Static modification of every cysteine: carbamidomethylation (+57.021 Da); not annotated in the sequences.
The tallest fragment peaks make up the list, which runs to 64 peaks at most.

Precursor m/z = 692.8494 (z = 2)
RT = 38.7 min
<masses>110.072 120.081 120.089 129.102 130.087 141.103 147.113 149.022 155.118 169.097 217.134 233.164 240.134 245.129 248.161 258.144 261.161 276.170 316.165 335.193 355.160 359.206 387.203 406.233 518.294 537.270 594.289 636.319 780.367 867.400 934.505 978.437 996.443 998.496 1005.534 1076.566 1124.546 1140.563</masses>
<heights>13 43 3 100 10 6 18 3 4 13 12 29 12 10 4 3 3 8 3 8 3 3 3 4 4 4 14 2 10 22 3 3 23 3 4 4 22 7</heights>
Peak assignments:
y1	147.113
y2	248.161
y3	335.193
y4	406.233
y5	537.270
y6	594.289
y7	780.367
y8	867.400
y9	996.443
y10	1124.546
y11^2	636.319
b2	261.161
b4	518.294
y1-H2O	129.102
y1-NH3	130.087
y9-H2O	978.437
b6-H2O^2	387.203
a2	233.164
int KE-H2O	240.134
int KE	258.144
int FK	276.170
imm. F	120.081
Putative peptide: LFKESWGMASTK, secure, 99%
Modifications: none
Elemental formula: C63H97N15O18S
Calculated mass: 1383.6857 Da
Precursor mass error: -1.0 ppm
Intensity explained: 79%
Bond coverage: 11 of 11
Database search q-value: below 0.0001
Precursor neutral mass: 1383.684 Da
Stretches of unproven order: none

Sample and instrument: Sample: Microbacterium sp. The sample: strain: HG3. Digestion: trypsin. Instrument | Q Exactive HF.